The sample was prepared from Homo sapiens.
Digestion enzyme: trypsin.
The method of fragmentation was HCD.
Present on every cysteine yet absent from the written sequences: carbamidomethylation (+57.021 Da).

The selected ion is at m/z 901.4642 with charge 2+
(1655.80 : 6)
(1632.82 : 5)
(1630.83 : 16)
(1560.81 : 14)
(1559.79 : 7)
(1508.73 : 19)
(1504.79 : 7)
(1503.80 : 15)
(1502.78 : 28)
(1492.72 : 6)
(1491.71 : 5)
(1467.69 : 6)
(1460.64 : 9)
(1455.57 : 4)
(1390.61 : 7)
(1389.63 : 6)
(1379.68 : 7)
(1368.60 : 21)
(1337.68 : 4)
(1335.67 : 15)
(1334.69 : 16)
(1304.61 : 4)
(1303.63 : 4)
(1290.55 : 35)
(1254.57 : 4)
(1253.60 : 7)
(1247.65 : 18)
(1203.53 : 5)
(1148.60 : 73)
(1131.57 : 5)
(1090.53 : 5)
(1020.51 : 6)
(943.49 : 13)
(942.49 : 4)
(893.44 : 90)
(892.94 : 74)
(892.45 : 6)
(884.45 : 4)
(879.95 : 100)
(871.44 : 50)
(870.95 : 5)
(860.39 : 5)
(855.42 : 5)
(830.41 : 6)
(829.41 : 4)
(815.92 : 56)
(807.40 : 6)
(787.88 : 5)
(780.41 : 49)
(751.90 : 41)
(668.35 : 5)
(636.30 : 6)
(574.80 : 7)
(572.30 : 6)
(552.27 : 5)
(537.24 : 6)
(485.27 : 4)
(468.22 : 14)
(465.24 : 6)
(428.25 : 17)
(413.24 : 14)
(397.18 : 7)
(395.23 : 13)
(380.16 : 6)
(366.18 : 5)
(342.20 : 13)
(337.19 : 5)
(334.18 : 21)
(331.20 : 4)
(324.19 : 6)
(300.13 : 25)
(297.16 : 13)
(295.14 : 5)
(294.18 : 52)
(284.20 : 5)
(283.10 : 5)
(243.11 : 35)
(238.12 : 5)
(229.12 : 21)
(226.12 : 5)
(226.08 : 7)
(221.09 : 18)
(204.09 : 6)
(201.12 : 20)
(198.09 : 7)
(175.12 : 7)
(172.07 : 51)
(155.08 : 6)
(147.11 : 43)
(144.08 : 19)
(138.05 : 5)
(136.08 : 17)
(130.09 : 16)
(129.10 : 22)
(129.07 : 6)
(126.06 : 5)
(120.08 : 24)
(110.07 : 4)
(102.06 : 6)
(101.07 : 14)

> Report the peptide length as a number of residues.
Length: 16 residues.

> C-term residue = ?
Lysine, written K.

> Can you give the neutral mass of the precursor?
1800.914 Da, which is the difference m/z − 1.00728 multiplied by 2.

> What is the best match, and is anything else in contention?
[Carbamyl]-QAGPASVPLRTEEEFK
Confidence in the match: 0.99

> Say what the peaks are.
* 147.11 = y1 +K
* 294.18 = y2 +F
* 552.27 = y4 +EE
* 1148.60 = y9
* 574.80 = y9 2+
* 1247.65 = y10 +V
* 1334.69 = y11 +S
* 1502.78 = y13 +PA
* 751.90 = y13 2+
* 780.41 = y14 2+ +G
* 1630.83 = y15 +A
* 815.92 = y15 2+
* 172.07 = b1 +[Carbamyl]-Q
* 243.11 = b2 +A
* 300.13 = b3 +G
* 397.18 = b4 +P
* 468.22 = b5 +A
* 1379.68 = b13
* 1508.73 = b14 +E
* 1655.80 = b15 +F
* 129.10 = y1-H2O
* 130.09 = y1-NH3
* 1131.57 = y9-NH3
* 807.40 = y15-NH3 2+
* 226.08 = b2-NH3
* 283.10 = b3-NH3
* 380.16 = b4-NH3
* 537.24 = b6-H2O
* 636.30 = b7-H2O
* 1491.71 = b14-NH3
* 144.08 = a1
* 892.45 = p-H2O 2+
* 892.94 = p-NH3 2+
* 129.07 = int AG
* 155.08 = int GP
* 226.12 = int AGP
* 297.16 = int AGPA
* 101.07 = Q immonium
* 102.06 = E immonium
* 120.08 = F immonium
* 893.44 = p-NH3 2+ iso1
* 1492.72 = b14-NH3 iso1